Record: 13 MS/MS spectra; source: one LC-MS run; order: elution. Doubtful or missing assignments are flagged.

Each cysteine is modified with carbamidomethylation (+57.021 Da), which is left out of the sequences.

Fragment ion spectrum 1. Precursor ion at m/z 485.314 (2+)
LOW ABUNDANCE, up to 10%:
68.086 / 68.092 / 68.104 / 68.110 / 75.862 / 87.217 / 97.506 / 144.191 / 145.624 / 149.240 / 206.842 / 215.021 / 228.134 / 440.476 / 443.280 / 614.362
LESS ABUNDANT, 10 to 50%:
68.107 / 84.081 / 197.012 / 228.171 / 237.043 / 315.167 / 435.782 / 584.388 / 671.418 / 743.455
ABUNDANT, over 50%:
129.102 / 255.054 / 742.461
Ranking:
- VKASPLARK	0.95
Ions assigned:
584.388  y5
671.418  y6
742.461  y7
435.782  y8^2+
228.171  b2
129.102  y1-18
84.081  immonium K-17

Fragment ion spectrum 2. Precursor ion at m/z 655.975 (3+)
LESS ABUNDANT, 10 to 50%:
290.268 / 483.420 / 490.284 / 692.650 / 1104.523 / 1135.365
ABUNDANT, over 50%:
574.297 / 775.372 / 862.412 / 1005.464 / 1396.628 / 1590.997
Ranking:
- AEEM[Oxidation]MRQLVSEEDARR	0.20
- AEEMM[Oxidation]RQLVSEEDARR	0.15
Ions assigned for the first candidate:
775.372  y6
862.412  y7
1005.464  b8
1104.523  b9

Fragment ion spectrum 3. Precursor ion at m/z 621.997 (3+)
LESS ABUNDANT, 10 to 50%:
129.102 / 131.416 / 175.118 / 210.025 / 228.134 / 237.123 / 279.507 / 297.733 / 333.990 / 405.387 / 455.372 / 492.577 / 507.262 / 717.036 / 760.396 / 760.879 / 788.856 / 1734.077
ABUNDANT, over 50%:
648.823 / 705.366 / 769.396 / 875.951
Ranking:
- IGGVQLGSPTQQREHTR	0.90
Ions assigned:
175.118  y1
648.823  y11^2+
705.366  y12^2+
769.396  y13^2+
875.951  y16^2+
228.134  b3
760.396  y13-18^2+
760.879  y13-17^2+

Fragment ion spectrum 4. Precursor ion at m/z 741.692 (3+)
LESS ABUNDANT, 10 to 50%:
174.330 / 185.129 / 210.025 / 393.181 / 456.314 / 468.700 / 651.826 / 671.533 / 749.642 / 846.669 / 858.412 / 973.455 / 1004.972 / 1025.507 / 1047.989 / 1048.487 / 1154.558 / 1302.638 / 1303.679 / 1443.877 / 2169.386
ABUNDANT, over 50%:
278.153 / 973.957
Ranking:
- KSYEFHEPLRTQNAEDMK	0.90
Ions assigned:
278.153  y2
393.181  y3
1302.638  y11
651.826  y11^2+
858.412  y14^2+
1047.989  y17^2+
973.455  b16^2+
973.957  b16^2+ M+1
1048.487  y17^2+ M+1

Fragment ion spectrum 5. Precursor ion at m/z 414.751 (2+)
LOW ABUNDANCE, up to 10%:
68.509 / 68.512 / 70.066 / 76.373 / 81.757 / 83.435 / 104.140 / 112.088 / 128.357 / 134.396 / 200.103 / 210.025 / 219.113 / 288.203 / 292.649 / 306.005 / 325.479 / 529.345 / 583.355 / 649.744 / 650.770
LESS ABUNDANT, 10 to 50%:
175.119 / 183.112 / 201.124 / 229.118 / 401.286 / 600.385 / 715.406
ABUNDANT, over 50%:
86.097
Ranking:
- LDAQLLR	0.98
Ions assigned:
175.119  y1
288.203  y2
401.286  y3
529.345  y4
600.385  y5
715.406  y6
229.118  b2
583.355  y5-17
201.124  a2
200.103  internal-AQ
86.097  immonium L/I
112.088  immonium R-17

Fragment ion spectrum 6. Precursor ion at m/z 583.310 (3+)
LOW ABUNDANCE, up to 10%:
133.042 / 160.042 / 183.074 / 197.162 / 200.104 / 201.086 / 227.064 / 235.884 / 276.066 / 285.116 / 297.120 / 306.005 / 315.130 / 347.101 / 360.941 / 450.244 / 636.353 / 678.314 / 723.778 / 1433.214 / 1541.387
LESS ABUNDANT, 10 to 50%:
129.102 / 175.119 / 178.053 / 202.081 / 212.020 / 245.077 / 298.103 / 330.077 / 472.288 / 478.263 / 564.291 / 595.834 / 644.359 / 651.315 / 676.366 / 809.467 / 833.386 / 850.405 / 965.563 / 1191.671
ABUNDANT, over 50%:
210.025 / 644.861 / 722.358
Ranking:
- NSTASPPQGVSLHPSLR	0.90
Ions assigned:
175.119  y1
472.288  y4
809.467  y7
965.563  y9
595.834  y11^2+
644.359  y12^2+
202.081  b2
285.116  b3-18
722.358  b15-17^2+
644.861  y12^2+ M+1

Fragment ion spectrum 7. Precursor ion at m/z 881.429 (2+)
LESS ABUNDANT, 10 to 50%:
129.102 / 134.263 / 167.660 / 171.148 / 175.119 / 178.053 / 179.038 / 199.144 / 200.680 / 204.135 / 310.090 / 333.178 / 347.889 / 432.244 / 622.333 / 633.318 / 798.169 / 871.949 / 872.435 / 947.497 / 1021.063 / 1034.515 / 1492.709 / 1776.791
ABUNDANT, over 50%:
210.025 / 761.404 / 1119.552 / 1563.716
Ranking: no confident match

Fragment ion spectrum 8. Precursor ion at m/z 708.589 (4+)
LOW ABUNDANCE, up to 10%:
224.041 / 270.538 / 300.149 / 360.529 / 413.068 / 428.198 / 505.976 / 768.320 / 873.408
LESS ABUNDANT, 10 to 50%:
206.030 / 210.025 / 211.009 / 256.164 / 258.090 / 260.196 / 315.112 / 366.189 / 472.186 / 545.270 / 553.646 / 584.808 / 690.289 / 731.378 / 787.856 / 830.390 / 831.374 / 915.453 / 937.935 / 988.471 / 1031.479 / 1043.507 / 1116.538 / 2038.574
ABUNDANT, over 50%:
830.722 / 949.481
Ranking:
- AALSPCGLSTGAALDEHHQPTATGESPR	0.90
Ions assigned:
545.270  y5
915.453  y9
1043.507  y10
873.408  y16^2+
1031.479  y20^2+
1116.538  y22^2+
830.390  y24^3+
256.164  b3
315.112  internal-PCG
428.198  internal-PCGL
830.722  y24^3+ M+1

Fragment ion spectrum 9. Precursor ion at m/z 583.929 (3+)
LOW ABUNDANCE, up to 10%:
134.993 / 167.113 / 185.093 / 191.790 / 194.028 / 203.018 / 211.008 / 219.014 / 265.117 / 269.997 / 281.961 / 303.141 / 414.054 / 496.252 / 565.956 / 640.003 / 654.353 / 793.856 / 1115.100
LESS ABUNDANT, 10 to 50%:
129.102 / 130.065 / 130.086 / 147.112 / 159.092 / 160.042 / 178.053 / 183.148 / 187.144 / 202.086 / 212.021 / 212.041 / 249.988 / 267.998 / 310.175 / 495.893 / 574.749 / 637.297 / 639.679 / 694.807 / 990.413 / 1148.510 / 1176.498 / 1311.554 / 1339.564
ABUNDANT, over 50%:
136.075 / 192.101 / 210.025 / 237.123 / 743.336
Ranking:
- YTPDAERYEEWYK	0.98
Ions assigned:
147.112  y1
310.175  y2
496.252  y3
637.297  y9^2+
694.807  y10^2+
743.336  y11^2+
495.893  y11^3+
793.856  y12^2+
265.117  b2
129.102  y1-18
130.086  y1-17
237.123  a2
136.075  immonium Y
159.092  immonium W

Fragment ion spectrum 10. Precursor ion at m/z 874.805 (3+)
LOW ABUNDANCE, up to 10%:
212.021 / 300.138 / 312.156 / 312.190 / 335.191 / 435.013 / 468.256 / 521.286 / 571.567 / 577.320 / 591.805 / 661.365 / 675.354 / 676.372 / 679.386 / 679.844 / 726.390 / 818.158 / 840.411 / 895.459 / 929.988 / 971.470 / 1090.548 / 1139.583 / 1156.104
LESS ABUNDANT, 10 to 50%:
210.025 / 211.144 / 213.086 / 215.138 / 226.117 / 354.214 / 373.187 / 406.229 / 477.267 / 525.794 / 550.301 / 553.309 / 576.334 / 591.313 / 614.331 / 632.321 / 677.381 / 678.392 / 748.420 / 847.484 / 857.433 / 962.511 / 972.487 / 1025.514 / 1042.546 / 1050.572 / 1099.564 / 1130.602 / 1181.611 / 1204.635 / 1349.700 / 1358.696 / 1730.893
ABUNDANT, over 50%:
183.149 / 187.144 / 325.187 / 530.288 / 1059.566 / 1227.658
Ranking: no reliable match

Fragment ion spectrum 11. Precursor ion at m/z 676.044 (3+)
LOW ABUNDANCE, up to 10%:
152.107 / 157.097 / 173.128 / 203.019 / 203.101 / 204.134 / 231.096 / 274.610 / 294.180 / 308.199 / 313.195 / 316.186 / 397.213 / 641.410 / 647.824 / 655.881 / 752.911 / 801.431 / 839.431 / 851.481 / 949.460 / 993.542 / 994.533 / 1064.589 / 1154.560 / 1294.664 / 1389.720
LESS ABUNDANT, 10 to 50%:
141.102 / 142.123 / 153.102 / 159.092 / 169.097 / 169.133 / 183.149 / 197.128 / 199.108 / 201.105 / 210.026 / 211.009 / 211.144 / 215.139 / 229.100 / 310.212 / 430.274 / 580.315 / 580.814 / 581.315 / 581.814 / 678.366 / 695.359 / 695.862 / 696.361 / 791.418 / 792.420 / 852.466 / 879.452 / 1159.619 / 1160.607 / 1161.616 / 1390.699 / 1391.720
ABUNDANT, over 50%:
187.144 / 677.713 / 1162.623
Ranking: not identified

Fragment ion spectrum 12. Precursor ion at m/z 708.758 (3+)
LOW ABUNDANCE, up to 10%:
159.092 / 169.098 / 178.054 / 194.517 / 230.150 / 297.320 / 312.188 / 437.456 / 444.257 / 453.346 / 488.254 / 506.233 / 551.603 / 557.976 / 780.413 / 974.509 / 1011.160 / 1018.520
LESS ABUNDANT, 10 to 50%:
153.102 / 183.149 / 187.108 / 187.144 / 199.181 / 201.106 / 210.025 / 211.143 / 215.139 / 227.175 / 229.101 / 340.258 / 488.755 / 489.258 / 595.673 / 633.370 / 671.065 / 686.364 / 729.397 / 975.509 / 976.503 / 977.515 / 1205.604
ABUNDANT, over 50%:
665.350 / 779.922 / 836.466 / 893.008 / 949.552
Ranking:
- LLLLLTKPVMDRIVESAGR	0.90
Ions assigned:
444.257  y8^2+
665.350  y12^2+
729.397  y13^2+
779.922  y14^2+
836.466  y15^2+
893.008  y16^2+
595.673  y16^3+
949.552  y17^2+
633.370  y17^3+
671.065  y18^3+
227.175  b2
340.258  b3
453.346  b4
199.181  a2
187.144  internal-LT-28
215.139  internal-LT
230.150  internal-TK

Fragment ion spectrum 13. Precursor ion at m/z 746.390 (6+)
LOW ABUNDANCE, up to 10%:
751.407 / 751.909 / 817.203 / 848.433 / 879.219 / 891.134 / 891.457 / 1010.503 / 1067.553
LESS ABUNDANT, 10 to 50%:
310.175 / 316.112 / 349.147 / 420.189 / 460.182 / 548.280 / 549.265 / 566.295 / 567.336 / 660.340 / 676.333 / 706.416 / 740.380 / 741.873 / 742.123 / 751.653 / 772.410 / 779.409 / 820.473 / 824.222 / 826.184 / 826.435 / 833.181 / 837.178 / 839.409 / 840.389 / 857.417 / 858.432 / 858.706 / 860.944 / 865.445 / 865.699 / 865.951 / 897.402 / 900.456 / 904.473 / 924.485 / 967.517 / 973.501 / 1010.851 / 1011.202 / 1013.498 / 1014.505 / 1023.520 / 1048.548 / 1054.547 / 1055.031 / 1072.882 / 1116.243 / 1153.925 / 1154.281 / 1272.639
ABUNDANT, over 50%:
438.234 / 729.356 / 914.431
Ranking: not identified

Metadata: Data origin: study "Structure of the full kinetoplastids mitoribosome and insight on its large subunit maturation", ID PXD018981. Species in the dataset: Leishmania tarentolae and Trypanosoma cruzi cruzi. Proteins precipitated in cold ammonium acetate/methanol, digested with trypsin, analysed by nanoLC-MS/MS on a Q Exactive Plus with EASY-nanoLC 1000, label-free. Proteolysis was carried out with trypsin.